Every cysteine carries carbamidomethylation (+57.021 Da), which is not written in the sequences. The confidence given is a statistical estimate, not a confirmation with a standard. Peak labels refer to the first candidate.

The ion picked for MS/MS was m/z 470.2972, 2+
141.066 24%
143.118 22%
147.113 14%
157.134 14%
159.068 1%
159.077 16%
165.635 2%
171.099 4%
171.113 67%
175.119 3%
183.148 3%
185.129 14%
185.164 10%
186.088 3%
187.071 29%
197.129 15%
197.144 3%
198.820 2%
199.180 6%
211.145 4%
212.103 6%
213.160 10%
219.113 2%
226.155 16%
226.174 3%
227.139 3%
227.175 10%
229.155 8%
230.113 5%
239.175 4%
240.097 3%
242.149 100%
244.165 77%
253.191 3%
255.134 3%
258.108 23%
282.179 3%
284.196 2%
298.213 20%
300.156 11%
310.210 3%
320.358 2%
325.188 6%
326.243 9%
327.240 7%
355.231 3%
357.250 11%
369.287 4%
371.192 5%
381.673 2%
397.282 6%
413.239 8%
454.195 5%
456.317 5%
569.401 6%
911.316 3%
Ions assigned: 147.11 is y1 +K, 244.17 is y2 +P, 357.25 is y3 +L, 456.32 is y4 +V, 569.40 is y5 +L, 258.11 is b2 +QE, 371.19 is b3 +L, 226.16 is y2-H2O, 227.14 is y2-NH3, 240.10 is b2-H2O, 230.11 is a2, 310.21 is int VLP, 326.24 is int LLV
Candidates: {"QELLVLPK": 0.99}
Mods: none | Calculated monoisotopic mass: 938.5801 Da | Explained intensity: 28% | Cleavages seen: 6 of 7 | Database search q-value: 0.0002 | Source protein: S-adenosyl-L-methionine-dependent tRNA 4-demethylwyosine synthase (MMYC01_200156, A0A150ASL0) | Protein positions: 53-60 | Observed mass: 938.580 Da

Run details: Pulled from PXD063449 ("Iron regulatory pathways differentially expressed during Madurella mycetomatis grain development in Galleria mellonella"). In terms of species, the sample is from Madurella mycetomatis. Experimental condition: strain: MM55; material: mycelia; treatment: iron limitation; time: 7 days; medium: iron-deplete yeast nitrogen base with glucose and glutamine, pH 6.5; extract: SDS lysate, FASP tryptic digest. The sample was digested using trypsin. Spectra from Q Exactive, fragmentation method HCD.